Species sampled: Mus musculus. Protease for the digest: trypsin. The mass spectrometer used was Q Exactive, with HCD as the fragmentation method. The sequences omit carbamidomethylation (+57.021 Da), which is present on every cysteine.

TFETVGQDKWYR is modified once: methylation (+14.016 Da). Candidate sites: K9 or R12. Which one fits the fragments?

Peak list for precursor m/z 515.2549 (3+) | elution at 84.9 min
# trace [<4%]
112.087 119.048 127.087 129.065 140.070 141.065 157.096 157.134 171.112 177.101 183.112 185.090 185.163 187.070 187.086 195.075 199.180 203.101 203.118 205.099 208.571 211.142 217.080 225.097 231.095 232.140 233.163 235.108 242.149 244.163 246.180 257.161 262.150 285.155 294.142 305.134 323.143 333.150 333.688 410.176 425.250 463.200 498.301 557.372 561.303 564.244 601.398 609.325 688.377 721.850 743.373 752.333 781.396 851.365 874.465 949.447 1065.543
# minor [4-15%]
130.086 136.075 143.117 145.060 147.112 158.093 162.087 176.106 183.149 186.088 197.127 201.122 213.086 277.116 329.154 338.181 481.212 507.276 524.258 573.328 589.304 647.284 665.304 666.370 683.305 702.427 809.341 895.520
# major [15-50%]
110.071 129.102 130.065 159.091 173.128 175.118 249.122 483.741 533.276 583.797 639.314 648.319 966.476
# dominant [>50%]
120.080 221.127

Site = K9; peptide = TFETVGQDK[+14.0157]WYR. Compatible with y1 at 175.118, y2 at 338.181 and y3 at 524.258: K9. Not compatible: R12.

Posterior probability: 90%
Labelled peaks:
| m/z | ion |
|---|---|
| 112.087 | immonium R-NH3 |
| 120.080 | immonium F |
| 129.102 | internal VG-CO |
| 136.075 | immonium Y |
| 157.096 | internal VG |
| 158.093 | y1-NH3 |
| 159.091 | immonium W |
| 173.128 | internal TV-CO |
| 175.118 | y1 |
| 183.112 | internal TV-H2O |
| 186.088 | internal GQ |
| 201.122 | internal TV |
| 203.101 | internal ET-CO |
| 213.086 | internal ET-H2O |
| 221.127 | a2 |
| 231.095 | internal ET |
| 249.122 | b2 |
| 277.116 | internal FE |
| 285.155 | internal VGQ |
| 333.688 | y4²⁺ |
| 338.181 | y2 |
| 483.741 | y7²⁺ |
| 524.258 | y3 |
| 533.276 | y8²⁺ |
| 583.797 | y9²⁺ |
| 639.314 | y10-H2O²⁺ |
| 648.319 | y10²⁺ |
| 666.370 | y4 |
| 721.850 | y11²⁺ |
| 781.396 | y5 |
| 949.447 | y7-NH3 |
| 966.476 | y7 |
| 1065.543 | y8 |